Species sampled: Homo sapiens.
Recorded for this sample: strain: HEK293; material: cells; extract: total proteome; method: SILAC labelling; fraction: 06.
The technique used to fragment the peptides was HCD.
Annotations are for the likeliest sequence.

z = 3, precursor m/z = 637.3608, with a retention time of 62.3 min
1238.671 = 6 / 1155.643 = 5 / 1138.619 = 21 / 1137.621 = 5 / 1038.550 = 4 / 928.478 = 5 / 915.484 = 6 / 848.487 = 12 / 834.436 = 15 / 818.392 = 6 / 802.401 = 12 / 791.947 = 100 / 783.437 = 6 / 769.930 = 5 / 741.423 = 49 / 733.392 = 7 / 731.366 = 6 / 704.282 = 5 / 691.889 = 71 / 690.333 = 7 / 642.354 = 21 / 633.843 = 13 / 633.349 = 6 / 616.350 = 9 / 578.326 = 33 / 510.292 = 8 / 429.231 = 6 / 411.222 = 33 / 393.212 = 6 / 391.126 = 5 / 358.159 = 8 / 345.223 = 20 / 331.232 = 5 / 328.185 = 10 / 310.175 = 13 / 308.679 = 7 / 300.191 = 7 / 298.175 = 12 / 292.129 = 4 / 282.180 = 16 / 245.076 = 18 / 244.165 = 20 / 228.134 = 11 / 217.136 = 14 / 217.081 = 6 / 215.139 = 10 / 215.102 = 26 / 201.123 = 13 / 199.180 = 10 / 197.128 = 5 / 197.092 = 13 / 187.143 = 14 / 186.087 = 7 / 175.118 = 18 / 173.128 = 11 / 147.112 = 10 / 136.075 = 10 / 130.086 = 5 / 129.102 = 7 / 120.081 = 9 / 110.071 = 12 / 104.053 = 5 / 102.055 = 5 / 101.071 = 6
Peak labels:
175.118  y1
345.223  y3
616.350  y5
308.679  y5(2+)
1155.643  y10
578.326  y10(2+)
642.354  y11(2+)
691.889  y12(2+)
741.423  y13(2+)
791.947  y14(2+)
848.487  y15(2+)
215.102  b2
328.185  b3
429.231  b4
928.478  y8-NH3
1138.619  y10-NH3
633.349  y11-H2O(2+)
633.843  y11-NH3(2+)
197.092  b2-H2O
310.175  b3-H2O
411.222  b4-H2O
510.292  b5-H2O
300.191  a3
173.128  internal TV-CO
187.143  internal TL-CO
197.128  internal TL-H2O
201.123  internal TV
215.139  internal TL
228.134  internal VQ
101.071  imm Q
Putative peptide: [+42.0106]-ATLTVVQPLTLDRDVAR, 0.99
Monoisotopic mass: 1909.0633 Da | Precursor error: -1.4 ppm | Bond coverage: 9 of 16 | From protein: Protein lin-7 homolog A (LIN7A, O14910) | Species: Homo sapiens | Order not shown by the fragments: A1-T2, P8-D12, R13-D14, V15-A16